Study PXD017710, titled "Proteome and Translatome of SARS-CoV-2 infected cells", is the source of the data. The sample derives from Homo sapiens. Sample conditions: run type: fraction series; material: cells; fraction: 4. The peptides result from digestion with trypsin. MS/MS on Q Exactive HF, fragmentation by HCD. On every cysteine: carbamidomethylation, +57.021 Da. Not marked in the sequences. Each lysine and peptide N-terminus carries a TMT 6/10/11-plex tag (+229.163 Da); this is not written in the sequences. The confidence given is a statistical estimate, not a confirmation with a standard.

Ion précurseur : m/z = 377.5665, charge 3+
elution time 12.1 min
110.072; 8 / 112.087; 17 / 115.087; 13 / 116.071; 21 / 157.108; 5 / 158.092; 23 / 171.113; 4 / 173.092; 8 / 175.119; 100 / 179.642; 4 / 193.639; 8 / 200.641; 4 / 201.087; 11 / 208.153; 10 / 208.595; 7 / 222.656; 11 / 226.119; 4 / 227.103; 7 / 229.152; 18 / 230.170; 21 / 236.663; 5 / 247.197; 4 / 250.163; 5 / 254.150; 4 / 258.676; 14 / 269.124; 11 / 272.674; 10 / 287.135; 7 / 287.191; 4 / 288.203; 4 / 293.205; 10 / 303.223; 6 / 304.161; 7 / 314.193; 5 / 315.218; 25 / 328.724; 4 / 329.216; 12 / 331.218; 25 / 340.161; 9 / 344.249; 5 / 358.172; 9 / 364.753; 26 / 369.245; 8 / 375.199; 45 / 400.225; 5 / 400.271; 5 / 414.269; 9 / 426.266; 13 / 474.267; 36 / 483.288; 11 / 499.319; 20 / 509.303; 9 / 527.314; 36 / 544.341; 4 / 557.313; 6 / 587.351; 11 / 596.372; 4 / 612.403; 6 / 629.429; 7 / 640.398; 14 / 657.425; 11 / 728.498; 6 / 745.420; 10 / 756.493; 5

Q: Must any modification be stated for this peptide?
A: No, none.

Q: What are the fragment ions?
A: 175.119: y1 +R, 304.161: y2 +E, 375.199: y3 +A, 474.267: y4 +V, 587.351: y5 +L, 745.420: y7 +GT, 193.639: b1++ +R, 544.341: b3 +GT, 272.674: b3++, 657.425: b4 +L, 329.216: b4++, 756.493: b5 +V, 414.269: b6++ +A, 157.108: y1-H2O, 158.092: y1-NH3, 287.135: y2-NH3, 358.172: y3-NH3, 426.266: b2-NH3, 527.314: b3-NH3, 640.398: b4-NH3, 629.429: a4, 728.498: a5, 171.113: int. VA, 173.092: int. AE-CO, 201.087: int. AE, 112.087: immonium R-NH3, 230.170: whole tag

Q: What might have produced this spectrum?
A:
1) RGTLVAER	0.99